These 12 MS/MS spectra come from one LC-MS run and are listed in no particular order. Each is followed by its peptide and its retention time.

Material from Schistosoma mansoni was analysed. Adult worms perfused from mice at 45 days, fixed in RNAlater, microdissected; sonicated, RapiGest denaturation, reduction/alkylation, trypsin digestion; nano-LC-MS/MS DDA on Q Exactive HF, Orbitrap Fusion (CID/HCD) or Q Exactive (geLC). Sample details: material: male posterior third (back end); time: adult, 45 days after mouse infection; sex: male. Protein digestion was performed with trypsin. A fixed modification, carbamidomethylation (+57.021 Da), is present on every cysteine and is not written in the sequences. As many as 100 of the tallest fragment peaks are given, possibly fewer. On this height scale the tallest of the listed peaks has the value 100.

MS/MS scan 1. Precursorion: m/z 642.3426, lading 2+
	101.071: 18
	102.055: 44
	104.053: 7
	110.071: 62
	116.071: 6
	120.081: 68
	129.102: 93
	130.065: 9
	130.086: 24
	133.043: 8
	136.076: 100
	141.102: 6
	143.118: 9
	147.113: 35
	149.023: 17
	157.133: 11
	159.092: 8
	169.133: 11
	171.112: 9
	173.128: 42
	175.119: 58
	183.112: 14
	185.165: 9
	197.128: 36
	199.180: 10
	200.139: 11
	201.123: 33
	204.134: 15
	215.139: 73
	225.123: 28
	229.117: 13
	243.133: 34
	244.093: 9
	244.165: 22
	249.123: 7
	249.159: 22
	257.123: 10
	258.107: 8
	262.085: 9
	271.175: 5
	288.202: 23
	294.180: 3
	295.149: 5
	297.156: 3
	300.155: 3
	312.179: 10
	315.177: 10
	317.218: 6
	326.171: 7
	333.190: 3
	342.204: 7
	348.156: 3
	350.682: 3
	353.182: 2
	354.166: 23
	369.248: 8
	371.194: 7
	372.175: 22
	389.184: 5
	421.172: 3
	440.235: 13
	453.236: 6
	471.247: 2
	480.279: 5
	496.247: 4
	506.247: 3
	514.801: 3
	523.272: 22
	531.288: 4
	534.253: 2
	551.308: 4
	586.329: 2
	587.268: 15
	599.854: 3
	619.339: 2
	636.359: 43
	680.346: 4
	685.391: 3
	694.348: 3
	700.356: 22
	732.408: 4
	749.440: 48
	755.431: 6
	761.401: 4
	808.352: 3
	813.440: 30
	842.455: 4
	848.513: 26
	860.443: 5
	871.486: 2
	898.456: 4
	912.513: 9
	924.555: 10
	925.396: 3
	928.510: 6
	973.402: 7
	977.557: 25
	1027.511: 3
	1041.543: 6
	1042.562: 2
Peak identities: 215.139 (a2); 110.071 (Imm-H); 175.119 (y1); 749.440 (y6-CH4SO); 102.055 (a1); 636.359 (y5-CH4SO); 243.133 (b2); 813.440 (y6); 225.123 (b2-H2O); 848.513 (y7-CH4SO); 977.557 (y8-CH4SO); 354.166 (b3-H2O); 523.272 (y4-CH4SO); 372.175 (b3); 700.356 (y5); 101.071 (Imm-Q); 587.268 (y4); 440.235 (y3); 312.179 (y2); 912.513 (y7); 104.053 (Imm-M); 342.204 (int(LEV)); 453.236 (b4-H2O); 1041.543 (y8); 389.184 (int(LM(ox)Q)); 295.149 (y2-NH3); 350.682 (y5++); 471.247 (b4)
Peptide: ELEVLLM(ox)QHR
How sure: almost certain, 99%
Elution time: 66.6 minutes

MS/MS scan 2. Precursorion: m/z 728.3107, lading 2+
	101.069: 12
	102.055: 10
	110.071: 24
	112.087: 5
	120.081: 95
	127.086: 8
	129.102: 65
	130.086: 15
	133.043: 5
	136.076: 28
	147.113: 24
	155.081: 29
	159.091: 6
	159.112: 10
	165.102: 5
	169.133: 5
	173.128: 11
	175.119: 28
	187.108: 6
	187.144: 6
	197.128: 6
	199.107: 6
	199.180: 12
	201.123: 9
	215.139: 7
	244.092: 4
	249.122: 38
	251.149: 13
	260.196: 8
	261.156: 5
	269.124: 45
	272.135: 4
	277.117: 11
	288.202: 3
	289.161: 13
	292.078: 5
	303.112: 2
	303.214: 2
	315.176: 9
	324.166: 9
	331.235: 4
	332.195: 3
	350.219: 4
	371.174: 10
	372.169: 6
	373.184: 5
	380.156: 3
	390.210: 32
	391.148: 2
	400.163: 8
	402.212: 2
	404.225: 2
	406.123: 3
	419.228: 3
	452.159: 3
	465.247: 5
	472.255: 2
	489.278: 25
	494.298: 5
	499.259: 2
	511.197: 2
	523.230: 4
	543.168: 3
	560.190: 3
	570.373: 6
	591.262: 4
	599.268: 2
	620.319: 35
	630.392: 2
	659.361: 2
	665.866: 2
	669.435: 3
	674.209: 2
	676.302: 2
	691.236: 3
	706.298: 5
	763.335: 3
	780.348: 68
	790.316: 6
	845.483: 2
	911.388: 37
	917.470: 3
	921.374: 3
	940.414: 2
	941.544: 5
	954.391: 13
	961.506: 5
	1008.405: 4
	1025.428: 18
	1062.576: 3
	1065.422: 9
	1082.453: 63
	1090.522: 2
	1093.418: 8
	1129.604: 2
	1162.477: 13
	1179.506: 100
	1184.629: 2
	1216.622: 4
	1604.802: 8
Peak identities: 1179.506 (y11); 120.081 (Imm-F); 780.348 (y7); 1082.453 (y10); 269.124 (int(PGN)); 249.122 (a2); 911.388 (y8); 620.319 (y6); 390.210 (y4); 155.081 (int(PG)); 175.119 (y1); 489.278 (y5); 1025.428 (y9); 1162.477 (y11-NH3); 289.161 (y3); 173.128 (int(VT-CO)); 277.117 (b2); 102.055 (Imm-E); 201.123 (int(VT)); 1065.422 (y10-NH3); 127.086 (int(PG-CO)); 400.163 (int(PGNM)); 373.184 (y4-NH3); 133.043 (Imm-C(cam)); 292.078 (int(MC)); 112.087 (Imm-R-NH3); 272.135 (y3-NH3); 1008.405 (y9-NH3); 691.236 (int(PGNMCM)); 406.123 (int(NMC)); 391.148 (int(CMV)); 472.255 (y5-NH3); 303.112 (int(GNM))
Peptide: FEPGNMCMVTGGR
How sure: almost certain, 99%
Elution time: 82.2 minutes

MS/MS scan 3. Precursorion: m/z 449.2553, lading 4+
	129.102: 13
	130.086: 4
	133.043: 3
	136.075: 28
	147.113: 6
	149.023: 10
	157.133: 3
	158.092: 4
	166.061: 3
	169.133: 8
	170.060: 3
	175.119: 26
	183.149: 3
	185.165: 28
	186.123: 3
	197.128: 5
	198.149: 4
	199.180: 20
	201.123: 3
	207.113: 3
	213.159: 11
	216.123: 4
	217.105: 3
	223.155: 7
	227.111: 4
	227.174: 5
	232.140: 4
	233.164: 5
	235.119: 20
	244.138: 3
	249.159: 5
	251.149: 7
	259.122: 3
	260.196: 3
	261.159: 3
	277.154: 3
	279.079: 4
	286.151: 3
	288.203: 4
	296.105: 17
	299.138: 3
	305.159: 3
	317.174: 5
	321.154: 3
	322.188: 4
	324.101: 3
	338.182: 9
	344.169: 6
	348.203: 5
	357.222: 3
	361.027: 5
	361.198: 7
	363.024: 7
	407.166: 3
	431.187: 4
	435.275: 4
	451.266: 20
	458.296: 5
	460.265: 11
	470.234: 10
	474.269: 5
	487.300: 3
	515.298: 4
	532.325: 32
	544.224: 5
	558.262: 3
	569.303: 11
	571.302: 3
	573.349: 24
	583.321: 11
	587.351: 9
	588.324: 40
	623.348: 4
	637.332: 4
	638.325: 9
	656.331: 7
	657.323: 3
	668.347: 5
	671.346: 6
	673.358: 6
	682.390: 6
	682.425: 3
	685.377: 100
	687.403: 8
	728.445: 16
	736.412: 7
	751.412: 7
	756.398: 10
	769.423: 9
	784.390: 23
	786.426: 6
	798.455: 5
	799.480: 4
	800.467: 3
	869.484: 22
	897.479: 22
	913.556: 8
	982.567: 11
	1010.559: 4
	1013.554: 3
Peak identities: 685.377 (y5); 588.324 (y4); 136.075 (Imm-Y); 185.165 (a2); 175.119 (y1); 451.266 (y3); 213.159 (b2); 470.234 (int(SRPE)); 338.182 (y2); 682.390 (b6); 348.203 (int(LPH)); 668.347 (y5-NH3); 798.455 (y6); 158.092 (y1-NH3); 1013.554 (y8); 286.151 (y4-NH3++); 321.154 (y2-NH3); 357.222 (int(LSR)); 571.302 (y4-NH3)
Peptide: VLSRPEVSQLPHIYR
How sure: almost certain, 99%
Elution time: 81.6 minutes

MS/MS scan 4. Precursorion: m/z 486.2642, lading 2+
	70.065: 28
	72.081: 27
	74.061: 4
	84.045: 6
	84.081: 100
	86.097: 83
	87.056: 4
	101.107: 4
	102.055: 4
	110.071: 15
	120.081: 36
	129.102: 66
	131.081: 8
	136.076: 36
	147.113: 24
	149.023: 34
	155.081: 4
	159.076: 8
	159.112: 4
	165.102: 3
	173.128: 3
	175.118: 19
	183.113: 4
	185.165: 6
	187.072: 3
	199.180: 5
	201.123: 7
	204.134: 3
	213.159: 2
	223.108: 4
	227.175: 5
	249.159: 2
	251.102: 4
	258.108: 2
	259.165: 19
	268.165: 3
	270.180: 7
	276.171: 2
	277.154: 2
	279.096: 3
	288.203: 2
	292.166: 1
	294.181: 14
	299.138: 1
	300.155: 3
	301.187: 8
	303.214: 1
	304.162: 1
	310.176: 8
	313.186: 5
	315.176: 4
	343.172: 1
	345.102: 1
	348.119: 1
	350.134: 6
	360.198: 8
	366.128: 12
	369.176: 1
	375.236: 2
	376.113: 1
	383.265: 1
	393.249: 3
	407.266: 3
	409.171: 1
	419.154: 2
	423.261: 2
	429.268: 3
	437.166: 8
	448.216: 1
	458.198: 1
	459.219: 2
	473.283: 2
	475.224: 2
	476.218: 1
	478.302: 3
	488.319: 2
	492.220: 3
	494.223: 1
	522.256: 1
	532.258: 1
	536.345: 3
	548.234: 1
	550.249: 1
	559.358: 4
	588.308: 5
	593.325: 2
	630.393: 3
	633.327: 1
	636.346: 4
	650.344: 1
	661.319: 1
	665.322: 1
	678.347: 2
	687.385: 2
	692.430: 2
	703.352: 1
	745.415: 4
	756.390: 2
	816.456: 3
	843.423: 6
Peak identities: 84.081 (Imm-K-NH3); 86.097 (Imm-L/I); 129.102 (y1-H2O); 136.076 (Imm-Y); 120.081 (Imm-F); 147.113 (y1); 294.181 (y2); 366.128 (int(SYD)); 437.166 (int(SYDA)); 843.423 (y7); 350.134 (int(YDA)); 101.107 (a1); 478.302 (y4); 300.155 (int(DAL)); 407.266 (y3); 276.171 (y2-H2O); 678.347 (b6); 756.390 (y6); 593.325 (y5); 277.154 (y2-NH3); 661.319 (b6-NH3); 494.223 (b4); 476.218 (b4-H2O); 348.119 (int(SYD-H2O)); 548.234 (b5-NH3)
Peptide: KSYDALFK
How sure: almost certain, 99%
Elution time: 41.7 minutes

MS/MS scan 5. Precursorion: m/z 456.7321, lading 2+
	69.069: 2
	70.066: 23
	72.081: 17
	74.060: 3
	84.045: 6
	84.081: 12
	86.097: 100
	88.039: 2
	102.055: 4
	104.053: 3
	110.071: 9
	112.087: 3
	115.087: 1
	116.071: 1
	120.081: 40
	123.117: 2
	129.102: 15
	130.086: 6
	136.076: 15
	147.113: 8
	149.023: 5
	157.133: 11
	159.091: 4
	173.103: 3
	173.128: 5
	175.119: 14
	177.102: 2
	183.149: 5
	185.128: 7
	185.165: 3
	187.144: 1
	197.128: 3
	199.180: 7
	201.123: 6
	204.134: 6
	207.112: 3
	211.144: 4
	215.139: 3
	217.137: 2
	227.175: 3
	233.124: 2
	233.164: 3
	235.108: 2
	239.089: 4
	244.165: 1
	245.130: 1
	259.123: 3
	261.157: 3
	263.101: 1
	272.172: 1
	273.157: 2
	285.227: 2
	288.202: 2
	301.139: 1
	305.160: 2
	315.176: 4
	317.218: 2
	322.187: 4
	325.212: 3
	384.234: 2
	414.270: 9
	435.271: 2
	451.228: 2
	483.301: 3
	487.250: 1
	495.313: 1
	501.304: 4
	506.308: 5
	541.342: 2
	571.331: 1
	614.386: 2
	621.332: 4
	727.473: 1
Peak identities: 86.097 (Imm-L/I); 120.081 (Imm-F); 175.119 (y1); 506.308 (y4); 322.187 (y2); 621.332 (y5); 112.087 (Imm-R-NH3); 305.160 (y2-NH3); 88.039 (Imm-D); 435.271 (y3)
Peptide: SGFDAIFR
How sure: almost certain, 99%
Likely interfering peptide: LAILSPLGK, 2+, precursor 456.30. Ions: 147.113 (y1); 185.128 (b2); 204.134 (y2); 317.218 (y3); 414.270 (y4); 501.304 (y5); 614.386 (y6); 727.473 (y7)
Elution time: 96.9 minutes

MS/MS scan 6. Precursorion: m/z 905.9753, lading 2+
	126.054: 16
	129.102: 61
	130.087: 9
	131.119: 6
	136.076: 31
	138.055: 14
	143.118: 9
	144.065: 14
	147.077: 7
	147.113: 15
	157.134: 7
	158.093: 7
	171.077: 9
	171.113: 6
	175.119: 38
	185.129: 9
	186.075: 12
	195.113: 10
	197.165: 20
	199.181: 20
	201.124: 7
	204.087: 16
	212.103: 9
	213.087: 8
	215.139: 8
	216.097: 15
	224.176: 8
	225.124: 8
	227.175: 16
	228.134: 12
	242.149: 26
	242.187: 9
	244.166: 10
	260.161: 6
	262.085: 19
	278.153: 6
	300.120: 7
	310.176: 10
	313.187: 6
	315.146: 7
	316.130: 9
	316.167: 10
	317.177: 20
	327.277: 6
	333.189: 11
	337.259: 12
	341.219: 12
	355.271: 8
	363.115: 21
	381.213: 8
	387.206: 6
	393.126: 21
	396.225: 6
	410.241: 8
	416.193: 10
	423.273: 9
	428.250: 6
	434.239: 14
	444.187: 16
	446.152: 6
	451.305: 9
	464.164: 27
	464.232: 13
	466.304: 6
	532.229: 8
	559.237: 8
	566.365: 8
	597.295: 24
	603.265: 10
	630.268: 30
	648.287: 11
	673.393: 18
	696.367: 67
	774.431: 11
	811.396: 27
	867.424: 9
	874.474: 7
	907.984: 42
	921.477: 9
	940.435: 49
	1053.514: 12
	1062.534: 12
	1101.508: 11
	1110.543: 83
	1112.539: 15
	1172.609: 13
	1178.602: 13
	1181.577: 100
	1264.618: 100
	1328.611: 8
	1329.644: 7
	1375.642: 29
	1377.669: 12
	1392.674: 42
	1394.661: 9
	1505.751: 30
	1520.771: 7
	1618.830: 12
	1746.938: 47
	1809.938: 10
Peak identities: 1264.618 (y12-CH4SO); 1181.577 (y11); 1110.543 (y10); 696.367 (y6); 940.435 (y8); 1392.674 (y13-CH4SO); 175.119 (y1); 136.076 (Imm-Y); 1505.751 (y14-CH4SO); 811.396 (y7); 242.149 (int(AGI)); 597.295 (y5); 434.239 (y4); 1618.830 (b15-H2O); 1053.514 (y9); 337.259 (b3-H2O); 333.189 (y3); 316.167 (y3-NH3); 242.187 (b2); 566.365 (b5-CH4SO); 224.176 (b2-H2O); 355.271 (b3); 1328.611 (y12); 158.093 (y1-NH3); 327.277 (a3); 466.304 (b4-NH3)
Peptide: KLLQM(ox)AGIEDVYTSAR
How sure: almost certain, 99%
Elution time: 87.6 minutes

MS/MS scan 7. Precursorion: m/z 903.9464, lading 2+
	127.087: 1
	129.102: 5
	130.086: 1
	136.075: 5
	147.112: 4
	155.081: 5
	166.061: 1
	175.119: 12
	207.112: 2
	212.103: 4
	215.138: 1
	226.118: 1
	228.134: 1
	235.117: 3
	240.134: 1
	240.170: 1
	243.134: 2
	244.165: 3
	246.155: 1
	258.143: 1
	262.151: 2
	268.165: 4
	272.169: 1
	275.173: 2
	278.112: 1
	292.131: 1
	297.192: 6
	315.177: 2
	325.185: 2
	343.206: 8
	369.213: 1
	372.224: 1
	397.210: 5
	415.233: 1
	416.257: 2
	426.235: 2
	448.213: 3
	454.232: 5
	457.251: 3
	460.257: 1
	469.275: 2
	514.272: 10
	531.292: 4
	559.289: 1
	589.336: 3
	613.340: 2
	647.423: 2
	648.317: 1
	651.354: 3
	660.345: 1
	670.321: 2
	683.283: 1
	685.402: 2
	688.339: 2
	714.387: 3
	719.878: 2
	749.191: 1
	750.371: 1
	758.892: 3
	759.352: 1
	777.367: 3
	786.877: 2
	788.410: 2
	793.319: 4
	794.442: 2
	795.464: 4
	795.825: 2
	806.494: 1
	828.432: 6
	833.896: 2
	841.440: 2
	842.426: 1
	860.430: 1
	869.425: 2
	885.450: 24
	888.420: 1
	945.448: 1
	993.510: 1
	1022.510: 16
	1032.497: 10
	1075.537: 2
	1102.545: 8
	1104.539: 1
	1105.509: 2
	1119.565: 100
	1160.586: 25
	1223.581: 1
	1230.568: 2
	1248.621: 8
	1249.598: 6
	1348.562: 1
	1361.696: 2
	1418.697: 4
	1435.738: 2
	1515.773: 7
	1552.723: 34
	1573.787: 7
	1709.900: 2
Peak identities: 1119.565 (y11); 885.450 (y9); 1022.510 (y10); 175.119 (y1); 514.272 (y5); 343.206 (y3); 1102.545 (y11-NH3); 1248.621 (y12); 1515.773 (y15); 828.432 (y8); 155.081 (int(GP)); 136.075 (Imm-Y); 397.210 (int(PGLE)); 268.165 (int(PGL)); 212.103 (int(NP)); 531.292 (a6); 1418.697 (y14); 714.387 (y7); 235.117 (int(PH)); 457.251 (y4); 613.340 (y6); 325.185 (int(GPGL)); 207.112 (a2); 243.134 (int(LE)); 688.339 (b7); 670.321 (b7-H2O); 1361.696 (y13); 127.087 (int(GP-CO)); 559.289 (b6); 215.138 (int(LE-CO)); 240.134 (int(TVG-H2O)); 292.131 (b3); 258.143 (int(TVG)); 246.155 (y2)
Peptide: AYGPGLEPHGNTVGNPAR
How sure: almost certain, 99%
Elution time: 51.3 minutes

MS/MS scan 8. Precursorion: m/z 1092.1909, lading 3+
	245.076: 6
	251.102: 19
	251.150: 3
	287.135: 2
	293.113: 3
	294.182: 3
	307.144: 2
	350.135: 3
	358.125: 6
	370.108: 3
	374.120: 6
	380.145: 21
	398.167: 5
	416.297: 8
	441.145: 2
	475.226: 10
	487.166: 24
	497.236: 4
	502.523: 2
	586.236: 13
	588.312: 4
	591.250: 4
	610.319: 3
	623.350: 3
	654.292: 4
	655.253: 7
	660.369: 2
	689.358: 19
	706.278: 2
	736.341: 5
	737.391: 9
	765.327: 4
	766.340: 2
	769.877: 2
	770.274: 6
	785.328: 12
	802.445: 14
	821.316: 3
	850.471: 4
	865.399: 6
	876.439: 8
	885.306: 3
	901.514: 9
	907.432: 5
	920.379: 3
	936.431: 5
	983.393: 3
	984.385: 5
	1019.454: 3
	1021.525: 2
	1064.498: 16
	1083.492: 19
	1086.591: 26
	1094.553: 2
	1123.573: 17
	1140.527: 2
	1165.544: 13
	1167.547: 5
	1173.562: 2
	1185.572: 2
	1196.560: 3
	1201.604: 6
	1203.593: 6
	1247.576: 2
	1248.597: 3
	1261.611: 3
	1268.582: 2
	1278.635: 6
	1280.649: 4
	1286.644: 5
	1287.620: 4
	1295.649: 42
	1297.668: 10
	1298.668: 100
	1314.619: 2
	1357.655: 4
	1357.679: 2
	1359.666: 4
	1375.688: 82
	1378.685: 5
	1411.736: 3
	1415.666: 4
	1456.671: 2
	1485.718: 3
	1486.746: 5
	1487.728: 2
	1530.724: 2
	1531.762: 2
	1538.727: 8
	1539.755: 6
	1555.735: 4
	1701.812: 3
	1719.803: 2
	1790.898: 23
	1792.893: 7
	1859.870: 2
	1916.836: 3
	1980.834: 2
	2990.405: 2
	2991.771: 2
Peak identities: 1375.688 (y12); 1123.573 (b11); 1064.498 (y9); 1165.544 (y10); 737.391 (b7); 416.297 (y3); 876.439 (y7); 1538.727 (y13); 1278.635 (y11); 374.120 (int(EED)); 1286.644 (b12); 850.471 (b8); 1415.666 (b13); 1555.735 (b15-H2O); 1701.812 (y14); 623.350 (b6); 1261.611 (y11-NH3); 350.135 (int(GEY)); 1357.679 (y12-H2O); 660.369 (y5); 769.877 (y13++); 1859.870 (y16); 1719.803 (b16-NH3)
Peptide: ISTALHNLSGEYEGTYYPLTGMSEEDRIK
How sure: almost certain, 99%
Elution time: 128.6 minutes

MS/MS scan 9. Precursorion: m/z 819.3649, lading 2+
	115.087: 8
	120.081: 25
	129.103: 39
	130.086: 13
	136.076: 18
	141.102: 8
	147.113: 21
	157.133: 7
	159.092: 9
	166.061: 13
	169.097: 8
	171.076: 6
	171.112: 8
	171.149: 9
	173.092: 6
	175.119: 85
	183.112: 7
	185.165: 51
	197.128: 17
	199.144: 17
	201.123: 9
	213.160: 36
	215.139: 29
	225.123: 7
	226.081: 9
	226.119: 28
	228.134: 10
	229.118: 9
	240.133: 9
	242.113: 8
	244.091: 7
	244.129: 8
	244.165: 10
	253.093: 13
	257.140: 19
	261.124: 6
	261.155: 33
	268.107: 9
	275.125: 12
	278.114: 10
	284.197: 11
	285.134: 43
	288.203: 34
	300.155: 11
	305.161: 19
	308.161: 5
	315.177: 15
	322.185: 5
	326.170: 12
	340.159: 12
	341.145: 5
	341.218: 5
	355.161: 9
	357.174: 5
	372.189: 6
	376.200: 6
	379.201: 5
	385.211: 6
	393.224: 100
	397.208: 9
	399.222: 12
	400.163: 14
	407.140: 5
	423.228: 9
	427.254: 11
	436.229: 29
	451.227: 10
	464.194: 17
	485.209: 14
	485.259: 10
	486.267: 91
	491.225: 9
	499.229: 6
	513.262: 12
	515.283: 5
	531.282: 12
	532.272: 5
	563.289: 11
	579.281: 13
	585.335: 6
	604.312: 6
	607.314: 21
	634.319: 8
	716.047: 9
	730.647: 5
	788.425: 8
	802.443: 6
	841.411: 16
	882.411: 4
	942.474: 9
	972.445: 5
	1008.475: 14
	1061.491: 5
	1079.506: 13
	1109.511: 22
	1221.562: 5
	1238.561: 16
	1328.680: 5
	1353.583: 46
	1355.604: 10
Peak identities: 175.119 (y1); 1353.583 (y11); 285.134 (b2); 120.081 (Imm-F); 1109.511 (y9); 257.140 (a2); 1238.561 (y10); 1008.475 (y8); 400.163 (b3); 531.282 (y4); 1221.562 (y10-NH3)
Peptide: FHDETSFNELNER
How sure: almost certain, 99%
Elution time: 63.7 minutes

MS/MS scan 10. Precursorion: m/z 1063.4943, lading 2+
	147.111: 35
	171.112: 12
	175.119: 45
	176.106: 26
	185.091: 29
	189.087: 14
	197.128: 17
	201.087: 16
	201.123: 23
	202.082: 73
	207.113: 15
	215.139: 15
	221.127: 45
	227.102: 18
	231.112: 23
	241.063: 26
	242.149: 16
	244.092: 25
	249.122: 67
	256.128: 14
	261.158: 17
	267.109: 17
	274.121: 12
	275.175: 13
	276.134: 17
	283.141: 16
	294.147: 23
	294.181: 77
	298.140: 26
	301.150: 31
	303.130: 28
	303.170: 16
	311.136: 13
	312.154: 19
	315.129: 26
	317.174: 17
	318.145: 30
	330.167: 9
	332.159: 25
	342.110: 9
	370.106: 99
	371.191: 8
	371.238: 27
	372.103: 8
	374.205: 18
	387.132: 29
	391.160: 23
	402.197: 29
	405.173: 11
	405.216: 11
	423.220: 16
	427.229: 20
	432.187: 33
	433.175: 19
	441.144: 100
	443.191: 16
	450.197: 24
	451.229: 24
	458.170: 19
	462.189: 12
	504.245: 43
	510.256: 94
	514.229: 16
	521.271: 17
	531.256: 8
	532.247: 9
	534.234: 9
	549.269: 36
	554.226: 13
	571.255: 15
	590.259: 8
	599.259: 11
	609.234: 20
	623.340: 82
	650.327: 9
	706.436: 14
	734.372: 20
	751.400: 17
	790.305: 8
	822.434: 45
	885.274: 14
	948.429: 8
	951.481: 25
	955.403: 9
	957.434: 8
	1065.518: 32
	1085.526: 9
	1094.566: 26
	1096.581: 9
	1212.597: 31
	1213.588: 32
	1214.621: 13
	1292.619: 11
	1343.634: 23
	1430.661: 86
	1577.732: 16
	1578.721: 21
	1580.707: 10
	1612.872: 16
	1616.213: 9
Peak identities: 510.256 (y4); 1430.661 (y12); 623.340 (y5); 294.181 (y2); 249.122 (b2); 822.434 (y7); 221.127 (a2); 549.269 (b5); 147.111 (y1); 432.187 (b4-H2O); 1065.518 (y9); 1212.597 (y10); 301.150 (int(SNV)); 318.145 (b3-H2O); 402.197 (int(TSNV)); 303.130 (int(TSN)); 315.129 (int(NEA)); 951.481 (y8); 450.197 (b4); 231.112 (b2-H2O); 1343.634 (y11); 391.160 (int(FNE)); 734.372 (y6-NH3); 312.154 (int(ISE-H2O)); 433.175 (b4-NH3); 521.271 (a5); 751.400 (y6); 1577.732 (y13); 423.220 (y3); 443.191 (int(NEAQ)); 283.141 (int(SNV-H2O)); 405.216 (y3-H2O); 330.167 (int(ISE)); 532.247 (b5-NH3); 531.256 (b5-H2O)
Peptide: FTSNVFSMFNEAQISEFK
How sure: almost certain, 99%
Elution time: 179.9 minutes

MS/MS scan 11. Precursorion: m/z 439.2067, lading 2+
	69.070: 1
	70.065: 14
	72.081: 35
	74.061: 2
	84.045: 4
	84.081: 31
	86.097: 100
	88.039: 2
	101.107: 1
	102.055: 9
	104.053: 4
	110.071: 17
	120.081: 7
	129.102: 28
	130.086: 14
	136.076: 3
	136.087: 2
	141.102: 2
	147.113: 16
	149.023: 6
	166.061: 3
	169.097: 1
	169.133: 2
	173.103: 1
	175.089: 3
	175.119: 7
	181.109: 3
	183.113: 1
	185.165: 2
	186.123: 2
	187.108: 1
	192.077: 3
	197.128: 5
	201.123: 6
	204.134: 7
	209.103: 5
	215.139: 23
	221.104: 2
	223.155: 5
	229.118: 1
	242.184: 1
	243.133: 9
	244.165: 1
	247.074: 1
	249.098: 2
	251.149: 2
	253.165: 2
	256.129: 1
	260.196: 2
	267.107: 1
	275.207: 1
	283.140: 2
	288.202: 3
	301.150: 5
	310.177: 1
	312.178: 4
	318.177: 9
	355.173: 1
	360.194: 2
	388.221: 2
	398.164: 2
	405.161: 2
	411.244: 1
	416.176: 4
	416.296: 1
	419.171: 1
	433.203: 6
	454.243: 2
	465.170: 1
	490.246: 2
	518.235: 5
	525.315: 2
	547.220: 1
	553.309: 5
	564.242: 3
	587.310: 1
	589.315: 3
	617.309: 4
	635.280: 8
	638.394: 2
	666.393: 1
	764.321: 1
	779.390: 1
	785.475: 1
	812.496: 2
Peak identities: 86.097 (Imm-L/I); 84.081 (Imm-K-NH3); 129.102 (y1-H2O); 215.139 (a2); 147.113 (y1); 130.086 (y1-NH3); 318.177 (y3); 243.133 (b2); 102.055 (Imm-E); 635.280 (y6); 204.134 (y2); 433.203 (y4); 301.150 (y3-NH3); 416.176 (y4-NH3); 84.045 (Imm-E-H2O); 104.053 (Imm-M); 564.242 (y5); 186.123 (y2-H2O); 88.039 (Imm-D); 764.321 (y7); 187.108 (y2-NH3); 547.220 (y5-NH3); 247.074 (int(MD)); 101.107 (Imm-K)
Peptide: LEAMDNGK
How sure: almost certain, 99%
Elution time: 15.5 minutes

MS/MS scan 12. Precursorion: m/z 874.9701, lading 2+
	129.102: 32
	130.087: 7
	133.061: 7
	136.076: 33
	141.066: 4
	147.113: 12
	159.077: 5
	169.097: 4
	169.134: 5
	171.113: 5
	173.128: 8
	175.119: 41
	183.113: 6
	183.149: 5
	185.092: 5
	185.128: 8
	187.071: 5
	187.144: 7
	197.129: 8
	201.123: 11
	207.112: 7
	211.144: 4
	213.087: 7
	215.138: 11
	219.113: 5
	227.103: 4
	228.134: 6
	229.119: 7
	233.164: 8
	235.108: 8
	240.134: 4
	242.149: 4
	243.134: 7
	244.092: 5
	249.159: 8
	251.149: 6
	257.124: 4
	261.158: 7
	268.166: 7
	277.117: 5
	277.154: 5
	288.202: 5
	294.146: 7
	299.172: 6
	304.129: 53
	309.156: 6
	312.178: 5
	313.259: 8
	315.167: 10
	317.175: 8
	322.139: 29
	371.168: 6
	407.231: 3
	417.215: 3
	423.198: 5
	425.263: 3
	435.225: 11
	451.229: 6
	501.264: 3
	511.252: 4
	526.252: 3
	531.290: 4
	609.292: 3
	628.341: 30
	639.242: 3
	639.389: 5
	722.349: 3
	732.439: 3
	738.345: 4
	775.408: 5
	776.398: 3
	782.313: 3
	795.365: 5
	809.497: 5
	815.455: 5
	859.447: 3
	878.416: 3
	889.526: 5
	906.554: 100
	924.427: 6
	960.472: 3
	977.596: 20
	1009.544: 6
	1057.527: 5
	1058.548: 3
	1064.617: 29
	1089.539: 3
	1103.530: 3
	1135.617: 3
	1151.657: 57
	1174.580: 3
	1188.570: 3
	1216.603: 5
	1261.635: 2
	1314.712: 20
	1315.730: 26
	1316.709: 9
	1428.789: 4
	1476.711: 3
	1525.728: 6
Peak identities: 906.554 (y8); 1151.657 (y11); 304.129 (b3-H2O); 175.119 (y1); 136.076 (Imm-Y); 322.139 (b3); 1064.617 (y10); 977.596 (y9); 1314.712 (y12); 215.138 (int(LT)); 435.225 (b4); 233.164 (int(FL-CO)); 249.159 (int(LY-CO)); 235.108 (int(SF)); 197.129 (int(LT-H2O)); 207.112 (int(SF-CO)); 261.158 (int(FL)); 268.166 (int(PGL)); 294.146 (a3); 187.144 (int(LT-CO)); 251.149 (int(IH)); 312.178 (y2); 889.526 (y8-NH3); 159.077 (int(SA)); 639.389 (y5); 171.113 (int(GL)); 277.154 (int(LY)); 809.497 (y7); 169.097 (int(AP)); 141.066 (int(SA-H2O)); 511.252 (int(SFLY)); 417.215 (b4-H2O); 425.263 (y3); 407.231 (a4)
Peptide: SSFLYSSAPGLLTIHR
How sure: almost certain, 99%
Elution time: 124.6 minutes